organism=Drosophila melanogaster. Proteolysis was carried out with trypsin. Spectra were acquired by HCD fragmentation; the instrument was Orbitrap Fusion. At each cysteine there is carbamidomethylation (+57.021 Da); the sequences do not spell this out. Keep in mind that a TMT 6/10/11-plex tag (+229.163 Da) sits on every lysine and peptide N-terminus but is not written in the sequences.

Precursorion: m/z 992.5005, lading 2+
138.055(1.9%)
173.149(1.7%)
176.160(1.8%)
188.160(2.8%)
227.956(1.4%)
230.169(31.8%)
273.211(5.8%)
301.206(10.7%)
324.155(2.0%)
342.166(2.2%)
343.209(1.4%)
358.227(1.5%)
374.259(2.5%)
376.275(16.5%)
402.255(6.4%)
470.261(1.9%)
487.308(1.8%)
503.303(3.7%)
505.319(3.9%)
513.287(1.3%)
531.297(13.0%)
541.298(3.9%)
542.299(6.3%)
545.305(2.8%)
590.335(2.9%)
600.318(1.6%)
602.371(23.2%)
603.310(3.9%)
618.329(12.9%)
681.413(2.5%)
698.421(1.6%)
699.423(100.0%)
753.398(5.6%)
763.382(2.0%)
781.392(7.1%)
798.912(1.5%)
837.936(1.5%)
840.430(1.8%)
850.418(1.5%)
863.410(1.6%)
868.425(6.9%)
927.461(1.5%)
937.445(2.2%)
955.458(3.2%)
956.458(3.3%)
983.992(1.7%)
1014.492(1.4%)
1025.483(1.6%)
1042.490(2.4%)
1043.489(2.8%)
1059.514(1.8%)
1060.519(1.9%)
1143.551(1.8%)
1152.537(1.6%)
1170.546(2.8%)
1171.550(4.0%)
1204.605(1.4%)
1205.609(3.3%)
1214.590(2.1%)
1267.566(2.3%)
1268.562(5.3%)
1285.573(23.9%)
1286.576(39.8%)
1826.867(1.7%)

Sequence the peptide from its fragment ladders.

The neutral mass is 1982.986 Da for the 2+ precursor at m/z 992.5005.

For the y series, read from the C-terminus and start from water plus a proton (19.018):
y1 376.275: +357.257 = K(+229.16)
y2 505.319: +129.044 = E
y3 602.371: +97.052 = P
y4 699.423: +97.052 = P
Step from the last y ion to MH+: 1284.57 = a gap that this step does not resolve

b series from the N-terminal end, starting value H+ (1.007):
b1 301.206: +300.199 = A with the terminal +229.16
b2 402.255: +101.049 = T
b3 531.297: +129.042 = E
b4 618.329: +87.032 = S
b5 781.392: +163.063 = Y
b6 868.425: +87.033 = S
b7 955.458: +87.033 = S
b8 1042.490: +87.032 = S
b9 1170.546: +128.056 = Q
b10 1285.573: +115.027 = D

The peptide comes out as ATESYSSSQDPPEK, calculated mass 1982.984 Da.

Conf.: almost certain
Peak identities: 230.169: tag ion, 273.211: a1, 301.206: b1, 324.155: internal PPE, 374.259: a2, 376.275: y1, 402.255: b2, 487.308: y2-H2O, 503.303: a3, 505.319: y2, 513.287: b3-H2O, 531.297: b3, 590.335: a4, 600.318: b4-H2O, 602.371: y3, 618.329: b4, 681.413: y4-H2O, 699.423: y4, 753.398: a5, 763.382: b5-H2O, 781.392: b5, 840.430: a6, 850.418: b6-H2O, 868.425: b6, 927.461: a7, 937.445: b7-H2O, 955.458: b7, 956.458: b7 iso1, 983.992: p-NH3^2, 1014.492: a8, 1042.490: b8, 1043.489: b8 iso1, 1152.537: b9-H2O, 1170.546: b9, 1171.550: b9 iso1, 1267.566: b10-H2O, 1285.573: b10